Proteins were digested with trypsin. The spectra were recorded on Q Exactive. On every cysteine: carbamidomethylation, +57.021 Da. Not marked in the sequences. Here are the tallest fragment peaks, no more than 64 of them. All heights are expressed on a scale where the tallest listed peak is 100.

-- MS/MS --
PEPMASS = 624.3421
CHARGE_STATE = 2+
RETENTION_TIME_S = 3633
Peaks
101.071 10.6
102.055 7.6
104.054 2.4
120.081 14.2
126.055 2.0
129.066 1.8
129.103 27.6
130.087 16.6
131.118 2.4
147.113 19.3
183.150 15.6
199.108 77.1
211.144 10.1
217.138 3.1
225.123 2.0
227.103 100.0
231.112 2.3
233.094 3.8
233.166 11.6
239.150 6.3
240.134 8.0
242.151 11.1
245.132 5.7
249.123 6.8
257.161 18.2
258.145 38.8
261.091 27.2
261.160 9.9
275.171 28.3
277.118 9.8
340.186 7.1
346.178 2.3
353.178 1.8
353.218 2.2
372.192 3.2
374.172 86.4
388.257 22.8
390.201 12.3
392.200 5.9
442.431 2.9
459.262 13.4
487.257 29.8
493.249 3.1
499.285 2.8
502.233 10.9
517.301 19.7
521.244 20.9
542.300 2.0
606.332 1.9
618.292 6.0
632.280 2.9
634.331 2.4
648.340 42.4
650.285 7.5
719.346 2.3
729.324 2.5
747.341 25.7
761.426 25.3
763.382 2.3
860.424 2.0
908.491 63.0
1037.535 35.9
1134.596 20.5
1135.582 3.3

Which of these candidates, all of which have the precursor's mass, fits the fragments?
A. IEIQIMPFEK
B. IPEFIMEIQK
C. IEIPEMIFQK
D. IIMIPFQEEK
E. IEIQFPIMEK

Chosen: B (IPEFIMEIQK). Compare the matched b and y ions: 2 for A, 13 for B, 3 for C, 2 for D and 2 for E.

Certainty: 99%
Annotated peaks:
- int PE, 227.103
- int PEF, 374.172
- int PE-CO, 199.108
- y7, 908.491
- y5, 648.340
- y2-NH3, 258.145
- y8, 1037.535
- b4, 487.257
- y2, 275.171
- y1-H2O, 129.103
- int ME, 261.091
- int PEFIME, 747.341
- y6, 761.426
- y3, 388.257
- int EFIM, 521.244
- y9, 1134.596
- y4, 517.301
- y1, 147.113
- y2-H2O, 257.161
- y1-NH3, 130.087
- a2, 183.150
- imm. F, 120.081
- a4, 459.262
- int EFI, 390.201
- int FI-CO, 233.166
- int IQ, 242.151
- int MEIQ, 502.233
- imm. Q, 101.071
- b2, 211.144
- int FI, 261.160
- int EF, 277.118
- imm. E, 102.055
- b3, 340.186
- int EF-CO, 249.123
- int PEFIM, 618.292
- int FIM, 392.200
- int IM, 245.132
- int ME-CO, 233.094
- int EFI-H2O, 372.192
- int IM-CO, 217.138
- y4-H2O, 499.285
- imm. M, 104.054
- b7, 860.424